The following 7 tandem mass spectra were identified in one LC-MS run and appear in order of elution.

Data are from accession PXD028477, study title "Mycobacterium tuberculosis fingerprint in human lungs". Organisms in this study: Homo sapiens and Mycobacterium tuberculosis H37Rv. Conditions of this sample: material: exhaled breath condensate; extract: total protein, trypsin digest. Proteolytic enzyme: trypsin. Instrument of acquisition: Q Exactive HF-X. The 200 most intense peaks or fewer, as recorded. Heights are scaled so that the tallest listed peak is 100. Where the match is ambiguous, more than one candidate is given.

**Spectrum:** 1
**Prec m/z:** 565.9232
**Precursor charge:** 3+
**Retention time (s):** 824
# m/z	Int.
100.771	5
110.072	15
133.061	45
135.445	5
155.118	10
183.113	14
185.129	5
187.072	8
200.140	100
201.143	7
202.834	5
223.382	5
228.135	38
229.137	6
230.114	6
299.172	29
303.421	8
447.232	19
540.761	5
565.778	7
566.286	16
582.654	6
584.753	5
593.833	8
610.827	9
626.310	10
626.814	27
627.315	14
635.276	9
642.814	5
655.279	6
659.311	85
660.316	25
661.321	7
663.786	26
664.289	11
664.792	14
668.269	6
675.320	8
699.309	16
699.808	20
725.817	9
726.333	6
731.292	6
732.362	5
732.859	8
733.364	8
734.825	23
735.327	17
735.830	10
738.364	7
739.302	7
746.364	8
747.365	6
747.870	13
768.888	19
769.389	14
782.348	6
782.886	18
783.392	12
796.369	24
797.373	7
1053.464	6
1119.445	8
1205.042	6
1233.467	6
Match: NLAAGTDEQHPDSQGR (90%)
Mods: none
Taxon: Mycobacterium tuberculosis
Explained peaks: 110.072 imm H, 185.129 int. LA, 200.140 a2, 201.143 a2 isotope, 228.135 b2, 229.137 b2 isotope, 230.114 int. AGT, 299.172 b3, 447.232 y4, 584.753 y10++, 635.276 y11++, 655.279 y12-NH3++, 659.311 y6, 660.316 y6 isotope, 661.321 y6 2nd isotope, 663.786 y12++, 664.289 y12++ isotope, 664.792 y12++ 2nd isotope, 699.309 y13++, 699.808 y13++ isotope, 725.817 y14-H2O++, 734.825 y14++, 735.327 y14++ isotope, 735.830 y14++ 2nd isotope, 796.369 y7, 797.373 y7 isotope, 1053.464 y9

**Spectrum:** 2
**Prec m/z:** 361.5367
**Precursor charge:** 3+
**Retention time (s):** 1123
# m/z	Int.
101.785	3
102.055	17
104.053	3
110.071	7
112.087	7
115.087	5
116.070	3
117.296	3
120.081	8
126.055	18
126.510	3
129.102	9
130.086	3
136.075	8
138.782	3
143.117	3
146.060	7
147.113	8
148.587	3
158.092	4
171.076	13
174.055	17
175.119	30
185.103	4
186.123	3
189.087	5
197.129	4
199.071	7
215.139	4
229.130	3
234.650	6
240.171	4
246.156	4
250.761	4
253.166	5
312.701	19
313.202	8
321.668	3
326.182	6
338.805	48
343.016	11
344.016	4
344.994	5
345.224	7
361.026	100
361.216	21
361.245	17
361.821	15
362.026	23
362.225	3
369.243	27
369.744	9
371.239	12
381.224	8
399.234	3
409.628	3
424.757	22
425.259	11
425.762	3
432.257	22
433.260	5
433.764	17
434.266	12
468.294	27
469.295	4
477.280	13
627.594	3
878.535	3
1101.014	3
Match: ESELRPPVR (99%)
Mods: none
Taxon: Mycobacterium tuberculosis
Explained peaks: 102.055 a1, 112.087 imm R-NH3, 158.092 y1-NH3, 175.119 y1, 186.123 y3++, 189.087 a2, 197.129 int. PV, 199.071 b2-H2O, 234.650 y4++, 312.701 y5++, 313.202 y5++ isotope, 369.243 y6++, 369.744 y6++ isotope, 371.239 y3, 381.224 int. ELR-H2O, 399.234 int. ELR, 424.757 y7-H2O++, 425.259 y7-H2O++ isotope, 425.762 y7-H2O++ 2nd isotope, 433.764 y7++, 434.266 y7++ isotope, 468.294 y4, 469.295 y4 isotope, 477.280 y8++

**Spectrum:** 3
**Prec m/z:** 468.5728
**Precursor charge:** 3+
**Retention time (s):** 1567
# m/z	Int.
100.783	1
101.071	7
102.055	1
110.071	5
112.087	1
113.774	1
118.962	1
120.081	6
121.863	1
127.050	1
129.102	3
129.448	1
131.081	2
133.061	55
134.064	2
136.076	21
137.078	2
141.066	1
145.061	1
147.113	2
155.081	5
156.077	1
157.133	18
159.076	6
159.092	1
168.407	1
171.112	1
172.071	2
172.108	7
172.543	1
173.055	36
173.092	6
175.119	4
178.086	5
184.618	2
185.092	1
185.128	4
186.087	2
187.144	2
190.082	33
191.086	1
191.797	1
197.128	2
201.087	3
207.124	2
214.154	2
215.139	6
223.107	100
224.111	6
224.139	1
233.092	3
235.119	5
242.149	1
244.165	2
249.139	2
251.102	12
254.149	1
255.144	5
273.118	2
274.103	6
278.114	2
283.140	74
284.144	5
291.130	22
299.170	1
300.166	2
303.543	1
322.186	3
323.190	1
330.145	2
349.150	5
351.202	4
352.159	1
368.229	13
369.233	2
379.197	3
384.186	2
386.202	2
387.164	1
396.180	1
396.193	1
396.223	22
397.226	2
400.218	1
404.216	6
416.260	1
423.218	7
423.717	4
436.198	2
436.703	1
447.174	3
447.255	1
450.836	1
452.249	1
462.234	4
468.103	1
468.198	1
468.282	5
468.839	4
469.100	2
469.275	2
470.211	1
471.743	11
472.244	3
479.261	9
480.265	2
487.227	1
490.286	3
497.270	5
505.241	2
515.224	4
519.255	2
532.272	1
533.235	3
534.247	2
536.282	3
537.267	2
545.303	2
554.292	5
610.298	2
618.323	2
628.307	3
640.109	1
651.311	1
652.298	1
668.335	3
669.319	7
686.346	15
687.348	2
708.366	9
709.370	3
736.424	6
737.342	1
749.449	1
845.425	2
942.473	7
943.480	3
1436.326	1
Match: AIYNPHYEIQR (90%)
Mods: none
Taxon: Mycobacterium tuberculosis
Explained peaks: 101.071 imm Q, 102.055 imm E, 110.071 imm H, 112.087 imm R-NH3, 136.076 imm Y, 137.078 imm Y isotope, 157.133 a2, 175.119 y1, 185.128 b2, 416.260 y3, 423.218 y6++, 423.717 y6++ isotope, 462.234 b4, 471.743 y7++, 472.244 y7++ isotope, 545.303 y4, 610.298 y9++, 708.366 y5, 709.370 y5 isotope, 845.425 y6, 942.473 y7, 943.480 y7 isotope

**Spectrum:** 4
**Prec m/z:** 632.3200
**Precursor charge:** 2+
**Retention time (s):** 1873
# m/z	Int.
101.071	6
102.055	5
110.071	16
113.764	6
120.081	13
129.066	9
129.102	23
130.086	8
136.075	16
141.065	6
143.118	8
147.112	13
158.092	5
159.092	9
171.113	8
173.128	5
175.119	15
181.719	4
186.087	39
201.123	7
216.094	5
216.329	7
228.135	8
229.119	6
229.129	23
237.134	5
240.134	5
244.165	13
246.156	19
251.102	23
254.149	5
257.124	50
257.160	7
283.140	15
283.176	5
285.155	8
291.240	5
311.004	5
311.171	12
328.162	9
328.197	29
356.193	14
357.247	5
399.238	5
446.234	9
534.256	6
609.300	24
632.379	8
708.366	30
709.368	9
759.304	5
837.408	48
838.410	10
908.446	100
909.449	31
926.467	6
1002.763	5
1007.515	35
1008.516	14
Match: AGGAVAEVYAEAR (99%)
Mods: none
Taxon: Mycobacterium tuberculosis
Explained peaks: 101.071 a2, 102.055 imm E, 129.066 b2, 136.075 imm Y, 143.118 int. AV-CO, 158.092 a3, 171.113 int. AV, 175.119 y1, 186.087 b3, 201.123 int. EV-CO, 228.135 int. GAV, 229.119 int. EV, 229.129 y2-NH3, 246.156 y2, 257.124 b4, 285.155 int. GGAV, 328.197 a5, 356.193 b5, 446.234 y4, 609.300 y5, 708.366 y6, 709.368 y6 isotope, 837.408 y7, 838.410 y7 isotope, 908.446 y8, 909.449 y8 isotope, 1007.515 y9, 1008.516 y9 isotope

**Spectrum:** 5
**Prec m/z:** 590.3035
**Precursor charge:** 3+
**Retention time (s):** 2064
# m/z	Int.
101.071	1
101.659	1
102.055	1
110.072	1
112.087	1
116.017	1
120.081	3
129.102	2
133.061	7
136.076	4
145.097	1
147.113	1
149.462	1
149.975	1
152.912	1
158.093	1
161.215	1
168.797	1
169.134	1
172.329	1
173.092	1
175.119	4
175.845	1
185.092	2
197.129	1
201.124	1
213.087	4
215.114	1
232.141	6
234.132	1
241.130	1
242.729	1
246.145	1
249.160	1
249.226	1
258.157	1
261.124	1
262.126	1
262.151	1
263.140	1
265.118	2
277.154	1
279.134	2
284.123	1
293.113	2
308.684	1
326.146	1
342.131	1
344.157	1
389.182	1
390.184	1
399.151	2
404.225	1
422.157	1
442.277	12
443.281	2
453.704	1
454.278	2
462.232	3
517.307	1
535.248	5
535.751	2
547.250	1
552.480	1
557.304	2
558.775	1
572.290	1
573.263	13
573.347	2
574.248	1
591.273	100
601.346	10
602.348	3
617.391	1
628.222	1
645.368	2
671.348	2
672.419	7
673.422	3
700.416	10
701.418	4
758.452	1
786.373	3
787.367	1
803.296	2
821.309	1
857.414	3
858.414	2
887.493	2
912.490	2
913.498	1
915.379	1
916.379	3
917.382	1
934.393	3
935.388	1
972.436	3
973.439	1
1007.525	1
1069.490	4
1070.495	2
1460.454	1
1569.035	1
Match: TRPVFVPDADNDPVAR (99%)
Mods: none
Taxon: Mycobacterium tuberculosis
Explained peaks: 112.087 imm R-NH3, 120.081 imm F, 158.093 y1-NH3, 175.119 y1, 241.130 b2-NH3, 258.157 b2, 284.123 int. PDA, 399.151 int. PDAD, 442.277 y4, 443.281 y4 isotope, 454.278 b4, 535.248 y10++, 535.751 y10++ isotope, 557.304 y5, 573.347 a5, 601.346 b5, 602.348 b5 isotope, 628.222 int. PDADND, 671.348 y6, 672.419 a6, 673.422 a6 isotope, 700.416 b6, 701.418 b6 isotope, 786.373 y7, 857.414 y8, 858.414 y8 isotope, 912.490 b8, 913.498 b8 isotope, 972.436 y9, 973.439 y9 isotope, 1069.490 y10, 1070.495 y10 isotope

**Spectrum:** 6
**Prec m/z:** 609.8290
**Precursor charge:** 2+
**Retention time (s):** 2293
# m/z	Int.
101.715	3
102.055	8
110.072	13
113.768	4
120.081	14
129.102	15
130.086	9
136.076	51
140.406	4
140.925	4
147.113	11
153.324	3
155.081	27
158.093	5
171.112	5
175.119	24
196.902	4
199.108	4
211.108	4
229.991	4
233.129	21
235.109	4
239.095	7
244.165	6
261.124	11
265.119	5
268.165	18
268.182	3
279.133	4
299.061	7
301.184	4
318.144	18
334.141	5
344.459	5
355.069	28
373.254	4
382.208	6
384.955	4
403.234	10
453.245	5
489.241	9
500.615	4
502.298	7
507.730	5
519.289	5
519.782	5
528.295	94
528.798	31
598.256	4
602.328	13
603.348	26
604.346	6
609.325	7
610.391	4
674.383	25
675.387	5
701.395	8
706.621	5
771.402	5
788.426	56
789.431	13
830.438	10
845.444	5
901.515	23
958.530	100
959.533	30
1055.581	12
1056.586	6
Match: YPGLNATEVVR (99%)
Mods: none
Taxon: Mycobacterium tuberculosis
Explained peaks: 102.055 imm E, 136.076 imm Y, 155.081 int. PG, 158.093 y1-NH3, 171.112 int. GL, 175.119 y1, 233.129 a2, 261.124 b2, 268.165 int. PGL, 318.144 b3, 373.254 y3, 382.208 int. PGLN, 453.245 int. PGLNA, 502.298 y4, 519.289 y10-H2O++, 519.782 y10-NH3++, 528.295 y10++, 528.798 y10++ isotope, 603.348 y5, 604.346 y5 isotope, 674.383 y6, 675.387 y6 isotope, 771.402 y7-NH3, 788.426 y7, 789.431 y7 isotope, 901.515 y8, 958.530 y9, 959.533 y9 isotope, 1055.581 y10, 1056.586 y10 isotope
Probable co-eluting peptide: LPEYAHSTVEVLNAER/3 at m/z 609.98, with 489.241 y4, 602.328 y5, 701.395 y6, 830.438 y7

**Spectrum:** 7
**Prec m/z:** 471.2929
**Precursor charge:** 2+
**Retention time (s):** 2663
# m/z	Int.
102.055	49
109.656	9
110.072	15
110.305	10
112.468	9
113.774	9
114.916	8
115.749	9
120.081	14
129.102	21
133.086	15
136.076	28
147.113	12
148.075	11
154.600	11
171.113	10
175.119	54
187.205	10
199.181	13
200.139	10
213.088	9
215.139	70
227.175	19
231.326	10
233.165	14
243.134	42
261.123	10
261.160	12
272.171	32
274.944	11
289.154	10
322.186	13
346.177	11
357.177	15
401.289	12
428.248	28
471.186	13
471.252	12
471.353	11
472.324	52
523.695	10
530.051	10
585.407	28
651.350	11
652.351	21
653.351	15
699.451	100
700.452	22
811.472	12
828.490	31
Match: LENLALLR (98%)
Mods: none
Taxon: Mycobacterium tuberculosis
Explained peaks: 102.055 imm E, 175.119 y1, 199.181 int. LL-CO, 215.139 a2, 227.175 int. LL, 243.134 b2, 357.177 b3, 401.289 y3, 585.407 y5, 699.451 y6, 700.452 y6 isotope, 811.472 y7-NH3, 828.490 y7